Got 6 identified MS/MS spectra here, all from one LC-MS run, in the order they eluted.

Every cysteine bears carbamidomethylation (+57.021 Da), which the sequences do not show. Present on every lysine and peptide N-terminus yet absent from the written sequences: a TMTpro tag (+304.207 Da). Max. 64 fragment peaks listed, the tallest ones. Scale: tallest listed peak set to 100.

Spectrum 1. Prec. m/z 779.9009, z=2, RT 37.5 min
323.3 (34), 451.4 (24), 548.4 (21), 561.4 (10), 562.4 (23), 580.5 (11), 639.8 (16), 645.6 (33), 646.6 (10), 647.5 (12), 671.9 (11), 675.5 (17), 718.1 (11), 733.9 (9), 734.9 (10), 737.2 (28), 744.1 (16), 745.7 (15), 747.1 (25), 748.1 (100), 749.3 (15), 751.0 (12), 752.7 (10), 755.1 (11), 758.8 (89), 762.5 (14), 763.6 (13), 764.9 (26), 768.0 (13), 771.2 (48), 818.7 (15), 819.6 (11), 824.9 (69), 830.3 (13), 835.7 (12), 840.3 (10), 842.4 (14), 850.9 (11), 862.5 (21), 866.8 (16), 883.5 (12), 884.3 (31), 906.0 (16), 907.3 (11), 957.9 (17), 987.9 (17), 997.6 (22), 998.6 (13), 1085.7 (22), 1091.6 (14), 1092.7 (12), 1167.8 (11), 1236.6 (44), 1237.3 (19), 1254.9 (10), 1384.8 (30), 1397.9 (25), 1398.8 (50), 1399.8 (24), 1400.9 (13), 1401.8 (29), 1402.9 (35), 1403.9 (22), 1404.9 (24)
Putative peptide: SAVLCYSPSDR [90%]
Modified residues: only the fixed ones; Calculated mass: 1557.7782 Da; Backbone bonds with an ion: 7 of 10; Residues the ladder does not order: A2-V3, P8-D10
Ion assignments:
| m/z | ion |
|---|---|
| 561.4 | y5 |
| 562.4 | b3 |
| 647.5 | a4 |
| 675.5 | b4 |
| 771.2 | prec-H2O(2+) |
| 835.7 | b5 |
| 884.3 | y7 |
| 997.6 | y8 |
| 1085.7 | b7 |
| 1167.8 | y10 |
| 1384.8 | b10 |

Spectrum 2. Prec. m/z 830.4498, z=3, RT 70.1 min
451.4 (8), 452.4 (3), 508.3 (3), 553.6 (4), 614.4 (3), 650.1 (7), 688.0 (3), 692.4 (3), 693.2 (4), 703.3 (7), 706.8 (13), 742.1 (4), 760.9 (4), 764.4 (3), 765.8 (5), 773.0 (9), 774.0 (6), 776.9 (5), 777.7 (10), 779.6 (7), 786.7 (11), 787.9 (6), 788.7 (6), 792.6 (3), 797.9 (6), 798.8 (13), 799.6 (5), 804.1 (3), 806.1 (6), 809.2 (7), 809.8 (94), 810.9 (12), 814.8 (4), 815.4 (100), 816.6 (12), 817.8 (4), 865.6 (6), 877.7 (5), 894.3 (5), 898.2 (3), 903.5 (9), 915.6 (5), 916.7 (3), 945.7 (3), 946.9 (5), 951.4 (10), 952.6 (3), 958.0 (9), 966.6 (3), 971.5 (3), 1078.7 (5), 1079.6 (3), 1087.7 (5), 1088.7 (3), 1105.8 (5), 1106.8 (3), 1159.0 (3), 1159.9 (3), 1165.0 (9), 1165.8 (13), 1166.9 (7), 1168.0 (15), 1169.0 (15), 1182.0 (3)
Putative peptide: ERPALNAQGGIYVINPEMGR [90%]
Modified residues: only the fixed ones; Calculated mass: 2488.3181 Da; Backbone bonds with an ion: 4 of 19; Residues the ladder does not order: E1-L5, N6-I11, Y12-I14, P16-R20
Ion assignments:
| m/z | ion |
|---|---|
| 703.3 | y6 |
| 706.8 | b11(2+) |
| 809.8 | y15(2+) |
| 951.4 | b15(2+) |

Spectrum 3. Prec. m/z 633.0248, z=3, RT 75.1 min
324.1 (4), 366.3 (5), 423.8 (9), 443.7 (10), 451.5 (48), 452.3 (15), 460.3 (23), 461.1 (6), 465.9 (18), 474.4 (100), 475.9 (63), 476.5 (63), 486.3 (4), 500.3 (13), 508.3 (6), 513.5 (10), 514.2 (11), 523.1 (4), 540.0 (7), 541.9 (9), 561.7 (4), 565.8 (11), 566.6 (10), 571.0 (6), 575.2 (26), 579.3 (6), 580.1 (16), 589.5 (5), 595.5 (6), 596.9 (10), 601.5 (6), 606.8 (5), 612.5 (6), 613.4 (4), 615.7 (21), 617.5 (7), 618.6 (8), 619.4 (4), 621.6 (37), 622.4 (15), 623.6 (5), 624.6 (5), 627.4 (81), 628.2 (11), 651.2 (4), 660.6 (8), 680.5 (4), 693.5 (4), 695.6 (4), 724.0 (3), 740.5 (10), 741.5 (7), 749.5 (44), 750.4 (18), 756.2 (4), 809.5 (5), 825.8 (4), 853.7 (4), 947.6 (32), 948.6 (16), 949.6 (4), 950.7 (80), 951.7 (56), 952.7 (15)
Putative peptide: EGSGNPTPLINPLAGR [90%]
Modified residues: only the fixed ones; Calculated mass: 1896.0390 Da; Backbone bonds with an ion: 6 of 15; Residues the ladder does not order: E1-S3, G4-N5, P6-T7, I10-N11, P12-R16
Ion assignments:
| m/z | ion |
|---|---|
| 475.9 | y9(2+) |
| 513.5 | y5 |
| 575.2 | y11(2+) |
| 617.5 | b4-H2O |
| 660.6 | y13(2+) |
| 740.5 | y7 |
| 749.5 | b5 |
| 750.4 | b5 13C |
| 853.7 | y8 |
| 947.6 | b7 |
| 948.6 | b7 13C |
| 950.7 | y9 |
| 951.7 | y9 13C |

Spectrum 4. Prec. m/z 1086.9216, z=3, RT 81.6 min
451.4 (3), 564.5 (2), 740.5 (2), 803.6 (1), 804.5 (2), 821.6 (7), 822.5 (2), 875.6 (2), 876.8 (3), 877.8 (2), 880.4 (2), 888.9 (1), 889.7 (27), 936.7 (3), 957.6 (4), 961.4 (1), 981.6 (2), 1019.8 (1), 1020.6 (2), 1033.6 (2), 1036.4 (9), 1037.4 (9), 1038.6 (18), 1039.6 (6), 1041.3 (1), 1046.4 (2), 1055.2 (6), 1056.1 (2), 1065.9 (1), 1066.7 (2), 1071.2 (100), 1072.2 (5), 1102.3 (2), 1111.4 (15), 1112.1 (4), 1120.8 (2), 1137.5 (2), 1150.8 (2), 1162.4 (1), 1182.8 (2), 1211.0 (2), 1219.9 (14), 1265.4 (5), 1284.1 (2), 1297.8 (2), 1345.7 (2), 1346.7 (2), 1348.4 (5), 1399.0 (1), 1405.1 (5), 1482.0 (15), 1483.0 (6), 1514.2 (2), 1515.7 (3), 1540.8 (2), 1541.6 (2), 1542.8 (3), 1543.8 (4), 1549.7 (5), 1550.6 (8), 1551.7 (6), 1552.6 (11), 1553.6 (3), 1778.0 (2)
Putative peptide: GTGNTSTDGSYKPSFLTDQELK [99%]
Modified residues: only the fixed ones; Calculated mass: 3257.7237 Da; Backbone bonds with an ion: 9 of 21; Residues the ladder does not order: G1-D8, G9-Y11, P13-S14, L16-T17, Q19-E20
Ion assignments:
| m/z | ion |
|---|---|
| 451.4 | y1 |
| 564.5 | y2 |
| 821.6 | y4 |
| 889.7 | b12(2+) |
| 936.7 | y5 |
| 957.6 | y11(2+) |
| 1038.6 | b8 |
| 1039.6 | b8 13C |
| 1055.2 | b15(2+) |
| 1111.4 | y14(2+) |
| 1150.8 | y7 |
| 1219.9 | b18(2+) |
| 1297.8 | y8 |
| 1345.7 | b11 |
| 1346.7 | b11 13C |
| 1348.4 | b20(2+) |
| 1405.1 | b21(2+) |
| 1482.0 | y10 |
| 1483.0 | y10 13C |
| 1778.0 | b12 |

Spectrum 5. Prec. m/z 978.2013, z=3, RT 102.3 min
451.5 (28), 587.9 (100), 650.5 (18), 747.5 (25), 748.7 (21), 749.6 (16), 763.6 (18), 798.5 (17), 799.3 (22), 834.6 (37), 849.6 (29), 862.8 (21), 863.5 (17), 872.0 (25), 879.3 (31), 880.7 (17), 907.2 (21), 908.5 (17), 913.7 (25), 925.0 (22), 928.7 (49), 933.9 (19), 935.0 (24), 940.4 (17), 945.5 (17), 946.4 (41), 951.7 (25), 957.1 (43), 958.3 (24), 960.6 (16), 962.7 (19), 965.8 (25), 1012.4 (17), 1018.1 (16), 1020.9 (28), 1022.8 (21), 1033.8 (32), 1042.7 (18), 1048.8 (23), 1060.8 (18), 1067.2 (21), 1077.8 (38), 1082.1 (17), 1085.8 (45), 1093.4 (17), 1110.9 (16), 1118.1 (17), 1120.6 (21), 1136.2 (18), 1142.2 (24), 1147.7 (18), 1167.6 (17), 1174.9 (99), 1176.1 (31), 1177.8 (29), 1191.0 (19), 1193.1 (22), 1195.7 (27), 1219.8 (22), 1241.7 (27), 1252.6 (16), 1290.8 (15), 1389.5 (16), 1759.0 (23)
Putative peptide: CSLALPHDESVTQLGQELAQK [90%]
Modified residues: only the fixed ones; Calculated mass: 2931.5621 Da; Backbone bonds with an ion: 8 of 20; Residues the ladder does not order: C1-L5, P6-Q13, Q16-E17
Ion assignments:
| m/z | ion |
|---|---|
| 451.5 | y1 |
| 650.5 | y3 |
| 763.6 | y4 |
| 849.6 | b5 |
| 872.0 | b13(2+) |
| 928.7 | b14(2+) or b6-H2O |
| 957.1 | b15(2+) |
| 1033.8 | y16-H2O(2+) |
| 1042.7 | y16(2+) |
| 1077.8 | y7 |
| 1085.8 | b17(2+) |
| 1142.2 | b18(2+) |
| 1177.8 | b19(2+) |
| 1191.0 | y8 |
| 1241.7 | b20(2+) |

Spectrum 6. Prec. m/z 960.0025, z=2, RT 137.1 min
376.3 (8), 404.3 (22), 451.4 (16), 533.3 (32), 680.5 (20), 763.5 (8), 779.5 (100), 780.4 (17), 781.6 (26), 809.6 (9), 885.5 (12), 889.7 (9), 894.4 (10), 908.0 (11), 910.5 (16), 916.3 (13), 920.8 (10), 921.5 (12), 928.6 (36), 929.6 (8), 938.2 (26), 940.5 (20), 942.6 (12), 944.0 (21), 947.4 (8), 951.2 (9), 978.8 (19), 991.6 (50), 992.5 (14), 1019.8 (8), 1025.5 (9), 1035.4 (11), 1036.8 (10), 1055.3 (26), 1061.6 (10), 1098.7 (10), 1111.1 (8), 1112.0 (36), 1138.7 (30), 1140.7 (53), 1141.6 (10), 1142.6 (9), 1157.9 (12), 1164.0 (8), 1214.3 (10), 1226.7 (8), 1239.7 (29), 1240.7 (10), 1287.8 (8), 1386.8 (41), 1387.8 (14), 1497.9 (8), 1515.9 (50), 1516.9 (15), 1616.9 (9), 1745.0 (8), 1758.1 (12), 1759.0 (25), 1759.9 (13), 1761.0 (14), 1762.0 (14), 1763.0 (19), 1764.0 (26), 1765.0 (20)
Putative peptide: VEFTFPDFVTEGAR [99%]
Modified residues: only the fixed ones; Calculated mass: 1917.9797 Da; Backbone bonds with an ion: 10 of 13; Residues the ladder does not order: E2-F3, T10-E11, G12-A13
Ion assignments:
| m/z | ion |
|---|---|
| 376.3 | a1 |
| 404.3 | b1 |
| 533.3 | y5 |
| 680.5 | b3 |
| 763.5 | b4-H2O |
| 779.5 | y7 |
| 780.4 | y7 13C |
| 781.6 | b4 |
| 894.4 | y8 |
| 910.5 | b5-H2O |
| 928.6 | b5 |
| 929.6 | b5 13C |
| 951.2 | prec-H2O(2+) |
| 991.6 | y9 |
| 992.5 | y9 13C |
| 1138.7 | y10 |
| 1140.7 | b7 |
| 1141.6 | b7 13C |
| 1239.7 | y11 |
| 1240.7 | y11 13C |
| 1287.8 | b8 |
| 1386.8 | y12 or b9 |
| 1497.9 | y13-H2O |
| 1515.9 | y13 |
| 1516.9 | y13 13C |
| 1616.9 | b11 |
| 1745.0 | b13 |

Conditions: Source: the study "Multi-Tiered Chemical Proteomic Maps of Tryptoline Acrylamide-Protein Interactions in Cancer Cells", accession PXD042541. Source species: Homo sapiens. Conditions of this sample: strain: Ramos; material: cells. Cleavage enzyme: trypsin. Fragment ions were generated by CID. Fragment tolerance: 0.5 m/z.